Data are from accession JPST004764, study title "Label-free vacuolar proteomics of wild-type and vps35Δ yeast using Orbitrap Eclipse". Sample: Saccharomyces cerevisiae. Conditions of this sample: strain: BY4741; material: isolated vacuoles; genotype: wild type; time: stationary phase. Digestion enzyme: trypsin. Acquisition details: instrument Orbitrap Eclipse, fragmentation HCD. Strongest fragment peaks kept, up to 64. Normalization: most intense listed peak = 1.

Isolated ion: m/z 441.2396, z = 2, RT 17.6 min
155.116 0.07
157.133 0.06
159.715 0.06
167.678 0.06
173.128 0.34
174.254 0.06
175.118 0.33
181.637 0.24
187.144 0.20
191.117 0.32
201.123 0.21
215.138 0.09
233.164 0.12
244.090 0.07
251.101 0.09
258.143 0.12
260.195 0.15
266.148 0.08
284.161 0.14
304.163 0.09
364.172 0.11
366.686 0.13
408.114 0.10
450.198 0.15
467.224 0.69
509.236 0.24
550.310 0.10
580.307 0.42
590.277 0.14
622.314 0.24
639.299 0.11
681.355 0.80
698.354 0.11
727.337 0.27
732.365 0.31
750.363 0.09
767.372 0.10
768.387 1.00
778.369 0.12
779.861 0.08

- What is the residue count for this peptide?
  Residues: 7.

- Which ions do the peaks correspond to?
  y1 175.118; y2 304.163; y3 467.224; y4 580.307; y5 681.355; y6 768.387; b2 201.123; y3-NH3 450.198; b3-H2O 284.161; a2 173.128; internal TI-CO 187.144; internal TI 215.138

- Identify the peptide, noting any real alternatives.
  LSTIYER (prob. 99%)

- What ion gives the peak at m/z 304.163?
  That's y2 at m/z 304.163, in other words the last 2 residues (ER), charge 1+.

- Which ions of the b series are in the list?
  b2.

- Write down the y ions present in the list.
  y1, y2, y3, y4, y5 and y6.

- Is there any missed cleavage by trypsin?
  No.